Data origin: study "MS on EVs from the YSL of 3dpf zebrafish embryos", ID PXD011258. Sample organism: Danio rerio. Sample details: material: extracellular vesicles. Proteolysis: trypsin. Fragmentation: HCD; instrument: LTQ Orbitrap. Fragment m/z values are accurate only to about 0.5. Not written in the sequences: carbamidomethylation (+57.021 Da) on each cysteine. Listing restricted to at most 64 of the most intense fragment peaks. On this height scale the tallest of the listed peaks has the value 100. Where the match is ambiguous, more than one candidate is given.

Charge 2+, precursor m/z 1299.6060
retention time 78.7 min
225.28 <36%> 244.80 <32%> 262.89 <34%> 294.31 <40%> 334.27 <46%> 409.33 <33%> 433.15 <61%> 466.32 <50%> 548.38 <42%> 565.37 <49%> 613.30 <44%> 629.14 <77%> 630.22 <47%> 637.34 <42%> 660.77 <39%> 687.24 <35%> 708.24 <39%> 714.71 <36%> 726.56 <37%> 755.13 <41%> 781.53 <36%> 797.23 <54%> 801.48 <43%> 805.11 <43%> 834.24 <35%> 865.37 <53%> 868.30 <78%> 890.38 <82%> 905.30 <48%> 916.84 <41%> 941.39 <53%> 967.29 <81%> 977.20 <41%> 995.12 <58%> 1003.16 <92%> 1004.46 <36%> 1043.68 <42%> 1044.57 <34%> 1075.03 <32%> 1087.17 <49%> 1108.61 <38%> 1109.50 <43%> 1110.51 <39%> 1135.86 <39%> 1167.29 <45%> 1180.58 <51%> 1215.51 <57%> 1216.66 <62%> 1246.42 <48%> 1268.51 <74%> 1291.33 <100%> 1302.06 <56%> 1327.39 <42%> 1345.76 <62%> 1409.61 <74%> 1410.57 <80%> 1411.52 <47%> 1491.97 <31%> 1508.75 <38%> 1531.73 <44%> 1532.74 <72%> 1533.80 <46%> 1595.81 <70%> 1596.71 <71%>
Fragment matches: 294.31 (y2) | 466.32 (y4) | 629.14 (y5) | 865.37 (y7) | 1108.61 (y9) | 1409.61 (y12) | 1508.75 (y13) | 755.13 (y13(2+)) | 1595.81 (y14) | 433.15 (b4) | 890.38 (b8) | 1410.57 (y12 iso1) | 1596.71 (y14 iso1)
Peptide: VAFDVDENLSVETANEHVYATM[Oxidation]K - 90%
Error: +0.7 ppm
Share of listed intensity explained: 24%
Bond coverage: 10 of 22
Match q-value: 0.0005